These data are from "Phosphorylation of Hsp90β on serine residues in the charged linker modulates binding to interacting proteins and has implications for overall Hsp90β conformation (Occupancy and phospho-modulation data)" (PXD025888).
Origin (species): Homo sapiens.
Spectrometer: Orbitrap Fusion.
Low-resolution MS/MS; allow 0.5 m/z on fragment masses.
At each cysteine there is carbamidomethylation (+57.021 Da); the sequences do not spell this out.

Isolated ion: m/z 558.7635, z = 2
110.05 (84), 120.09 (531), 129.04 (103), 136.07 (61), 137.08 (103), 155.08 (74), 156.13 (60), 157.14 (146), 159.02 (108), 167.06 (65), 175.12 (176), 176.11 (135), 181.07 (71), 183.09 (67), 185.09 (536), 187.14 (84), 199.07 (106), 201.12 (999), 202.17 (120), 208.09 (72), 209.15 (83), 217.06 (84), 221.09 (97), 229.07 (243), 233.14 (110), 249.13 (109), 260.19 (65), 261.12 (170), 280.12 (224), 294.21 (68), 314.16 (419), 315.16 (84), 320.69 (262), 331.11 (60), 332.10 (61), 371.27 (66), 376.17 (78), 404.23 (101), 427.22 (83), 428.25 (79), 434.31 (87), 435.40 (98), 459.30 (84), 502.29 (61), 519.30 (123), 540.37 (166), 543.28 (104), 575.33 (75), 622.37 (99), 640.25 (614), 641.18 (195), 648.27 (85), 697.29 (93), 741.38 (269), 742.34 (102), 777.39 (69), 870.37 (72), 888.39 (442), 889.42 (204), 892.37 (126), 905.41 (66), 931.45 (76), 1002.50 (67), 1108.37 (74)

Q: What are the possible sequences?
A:
1. DIFTPNDER(+10) 0.99

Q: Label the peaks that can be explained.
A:
- 120.09: immonium F
- 167.06: y(1)-H2O+
- 185.09: y(1)+
- 201.12: a(2)+
- 229.07: b(2)+
- 314.16: y(2)+
- 320.69: y(5)++
- 371.27: y(6)++
- 376.17: b(3)+
- 459.30: b(4)-H2O+
- 543.28: y(4)+
- 640.25: y(5)+
- 641.18: y(5)+ isotope
- 741.38: y(6)+
- 742.34: y(6)+ isotope
- 870.37: y(7)-H2O+
- 888.39: y(7)+
- 889.42: y(7)+ isotope

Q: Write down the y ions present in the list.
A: y1, y2, y4, y5, y6 and y7.